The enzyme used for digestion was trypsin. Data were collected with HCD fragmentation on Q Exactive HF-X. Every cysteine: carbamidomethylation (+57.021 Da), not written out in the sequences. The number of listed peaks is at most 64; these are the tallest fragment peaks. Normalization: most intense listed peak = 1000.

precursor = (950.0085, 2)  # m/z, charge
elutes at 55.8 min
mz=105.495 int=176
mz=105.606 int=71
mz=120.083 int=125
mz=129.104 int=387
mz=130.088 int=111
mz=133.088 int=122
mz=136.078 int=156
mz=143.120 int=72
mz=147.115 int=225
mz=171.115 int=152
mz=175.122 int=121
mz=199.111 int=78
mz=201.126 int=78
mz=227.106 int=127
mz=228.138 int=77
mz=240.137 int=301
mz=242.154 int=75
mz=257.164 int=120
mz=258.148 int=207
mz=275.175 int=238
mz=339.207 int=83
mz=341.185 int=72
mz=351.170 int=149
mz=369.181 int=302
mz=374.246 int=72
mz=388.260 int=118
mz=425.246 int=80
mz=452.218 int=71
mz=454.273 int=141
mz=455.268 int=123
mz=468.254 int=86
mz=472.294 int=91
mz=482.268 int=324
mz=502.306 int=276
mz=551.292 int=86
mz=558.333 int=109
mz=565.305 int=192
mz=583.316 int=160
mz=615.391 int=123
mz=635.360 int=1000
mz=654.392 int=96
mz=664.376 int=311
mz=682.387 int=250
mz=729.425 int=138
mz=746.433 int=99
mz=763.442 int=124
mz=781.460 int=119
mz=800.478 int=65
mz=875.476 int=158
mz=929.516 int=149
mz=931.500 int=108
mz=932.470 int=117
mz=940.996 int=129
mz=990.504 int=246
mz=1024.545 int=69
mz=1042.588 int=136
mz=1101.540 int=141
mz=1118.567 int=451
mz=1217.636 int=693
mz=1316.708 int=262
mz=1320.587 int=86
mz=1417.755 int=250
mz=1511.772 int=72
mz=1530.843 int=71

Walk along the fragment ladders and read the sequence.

The precursor sits at m/z 950.0085 with charge 2+, so the neutral mass is 1898.002 Da.

Starting from water plus a proton (19.018), the y series reads from the C-terminus:
y1 147.115: +128.097 = K
y2 275.175: +128.060 = Q
y3 388.260: +113.085 = L/I
y4 502.306: +114.046 = N
y5 615.391: +113.085 = L/I
y6 746.433: +131.042 = M
y7 875.476: +129.043 = E
y8 990.504: +115.028 = D
y9 1118.567: +128.063 = Q
y10 1217.636: +99.069 = V
y11 1316.708: +99.072 = V
y12 1417.755: +101.047 = T
y13 1530.843: +113.088 = L/I
From the final y ion to the whole peptide (MH+): 368.17 = an open gap

b ladder (N-terminus first), start = proton (1.007):
b? 240.137: +239.130 = an open gap
b? 369.181: +129.044 = E
b? 482.268: +113.087 = L/I
b? 583.316: +101.048 = T
b? 682.387: +99.071 = V
b? 781.460: +99.073 = V
b? 1024.545: +243.085 = a gap, perhaps D + Q, or E + N, or G + W
b? 1511.772: +487.227 = an open gap
Delta mass, final b ion to full peptide (MH+ minus water): 369.23 = an open gap

From these steps alone: <gap 239.130>ELTVVQDEMLNLQK. I and L are not distinguished.

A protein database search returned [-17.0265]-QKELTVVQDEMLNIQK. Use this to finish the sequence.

Gap 239.130 -> [-17.0265]-QK (239.127)
Peptide mass: 1897.982 Da (calculated).

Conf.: very high
Marked peaks: 147.12 = y1 | 275.18 = y2 | 388.26 = y3 | 502.31 = y4 | 615.39 = y5 | 746.43 = y6 | 875.48 = y7 | 990.50 = y8 | 1118.57 = y9 | 1217.64 = y10 | 1316.71 = y11 | 1417.76 = y12 | 1530.84 = y13 | 240.14 = b2 | 369.18 = b3 | 482.27 = b4 | 583.32 = b5 | 682.39 = b6 | 781.46 = b7 | 1024.55 = b9 | 1511.77 = b13 | 129.10 = y1-H2O | 130.09 = y1-NH3 | 257.16 = y2-H2O | 258.15 = y2-NH3 | 1101.54 = y9-NH3 | 351.17 = b3-H2O | 565.31 = b5-H2O | 664.38 = b6-H2O | 763.44 = b7-H2O | 341.19 = a3 | 454.27 = a4 | 654.39 = a6 | 201.13 = int(TV) | 228.14 = int(VQ) | 242.15 = int(IQ)